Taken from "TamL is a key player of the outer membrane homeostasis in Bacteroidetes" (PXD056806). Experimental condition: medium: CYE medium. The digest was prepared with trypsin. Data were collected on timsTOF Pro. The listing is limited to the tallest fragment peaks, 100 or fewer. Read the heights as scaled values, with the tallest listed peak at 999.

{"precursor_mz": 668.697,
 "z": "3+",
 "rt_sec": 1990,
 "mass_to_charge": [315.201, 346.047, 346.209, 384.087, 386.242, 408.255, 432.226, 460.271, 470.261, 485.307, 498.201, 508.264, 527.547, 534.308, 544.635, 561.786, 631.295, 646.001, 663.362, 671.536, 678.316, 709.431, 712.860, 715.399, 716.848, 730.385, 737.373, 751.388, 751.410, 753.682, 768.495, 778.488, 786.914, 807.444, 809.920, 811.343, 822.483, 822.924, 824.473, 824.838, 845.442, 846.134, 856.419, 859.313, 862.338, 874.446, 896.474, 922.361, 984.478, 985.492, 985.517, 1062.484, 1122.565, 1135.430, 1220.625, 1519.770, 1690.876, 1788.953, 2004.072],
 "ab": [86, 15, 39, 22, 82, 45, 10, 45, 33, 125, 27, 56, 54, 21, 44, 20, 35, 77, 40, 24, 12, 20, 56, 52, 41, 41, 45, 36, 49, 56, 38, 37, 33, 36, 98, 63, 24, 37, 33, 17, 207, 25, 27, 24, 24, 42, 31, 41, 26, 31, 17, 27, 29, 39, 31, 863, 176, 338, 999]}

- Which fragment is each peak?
  346.209 = y3 +QAK, 709.431 = y6 +HLI, 824.473 = y7 +D, 984.478 = y8 +C[+57.0215], 1220.625 = y10 +VH, 1519.770 = y13 +PTT, 809.920 = y14^2+ +V, 845.442 = y15^2+ +A, 1788.953 = y16 +V, 315.201 = b3 +SKV, 386.242 = b4 +A, 485.307 = b5 +V, 716.848 = b13^2+, 807.444 = y7-NH3, 751.388 = y13-H2O^2+, 2004.072 = precursor

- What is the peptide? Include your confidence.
  SKVAVPTTVHC[+57.0215]DHLIQAK (99%)

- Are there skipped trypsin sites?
  1, on the C-terminal side of K2.

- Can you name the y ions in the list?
  y3, y6, y7, y8, y10, y13, y14, y15 and y16.

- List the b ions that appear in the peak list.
  b3, b4, b5 and b13.

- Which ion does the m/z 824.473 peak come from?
  m/z 824.473 is assigned as y7, that is, the last 7 residues (DHLIQAK), charge 1+.